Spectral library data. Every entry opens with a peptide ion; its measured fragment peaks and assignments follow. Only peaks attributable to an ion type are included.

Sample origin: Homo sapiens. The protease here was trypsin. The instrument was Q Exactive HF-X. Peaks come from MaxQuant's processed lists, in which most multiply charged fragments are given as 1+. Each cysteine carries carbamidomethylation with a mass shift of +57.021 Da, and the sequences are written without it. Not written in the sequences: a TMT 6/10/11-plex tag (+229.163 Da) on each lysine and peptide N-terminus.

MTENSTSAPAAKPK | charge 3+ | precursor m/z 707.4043
169.0976|4 (internal-AP)
230.1710|97 (whole tag)
333.2167|11 (a1)
361.2114|21 (b1)
376.2768|13 (y1)
429.3031|4 (internal-AK)
455.3195|4 (y2-H2O)
462.2593|11 (b2)
473.3299|100 (y2)
563.3076|4 (a3)
591.3028|17 (b3)
597.3937|16 (internal-PAAK)
705.3458|17 (b4)
764.3825|3 (a5)
774.3682|8 (b5-H2O)
792.3781|15 (b5)
830.5884|12 (y3)
865.4321|3 (a6)
875.4153|7 (b6-H2O)
893.4267|9 (b6)
901.6261|19 (y4)
952.4611|3 (a7)
962.4473|17 (b7-H2O)
972.6644|5 (y5)
980.4589|17 (b7)
1023.5001|5 (a8)
1033.4839|10 (b8-H2O)
1051.4958|21 (b8)
1069.7170|94 (y6)
1140.7550|14 (y7)
1219.5851|5 (b10)
1227.7856|11 (y8)
1290.6260|4 (b11)
1328.8322|4 (y9)
1529.9089|5 (y11)
1760.0011|5 (y13)
P(correct): 99%

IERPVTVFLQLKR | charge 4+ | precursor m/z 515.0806
101.0712|13 (imm. Q)
112.0872|12 (imm. R-NH3)
120.0811|46 (imm. F)
158.0929|8 (y1-NH3)
175.1195|47 (y1)
230.1709|100 (whole tag)
315.2601|11 (a1)
343.2550|23 (b1)
472.2974|23 (b2)
600.4053|12 (a3)
611.3733|40 (b3-NH3)
628.3997|34 (b3)
628.4341|8 (y3-NH3)
708.4243|8 (b4-NH3)
925.5687|16 (b6)
1024.6379|35 (b7)
1033.6743|29 (y6)
1132.7469|14 (y7)
1143.7115|21 (a8)
1171.7043|56 (b8)
1233.7913|54 (y8)
1284.7892|24 (b9)
1332.8605|14 (y9)
1429.9139|41 (y10)
P(correct): 99%

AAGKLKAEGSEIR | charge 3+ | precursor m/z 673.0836
112.0872|2 (imm. R-NH3)
158.0929|3 (y1-NH3)
175.1194|21 (y1)
230.1709|44 (whole tag)
273.2132|3 (a1)
288.2039|24 (y2)
301.2087|5 (b1)
561.3009|5 (y5)
667.0834|2 (p-H2O+++)
1256.8702|2 (b6)
1456.9500|5 (b8)
1601.0061|2 (b10)
1702.0555|10 (a11)
1717.0426|4 (y12)
1730.0477|19 (b11)
2017.2449|100 (p)
P(correct): 99%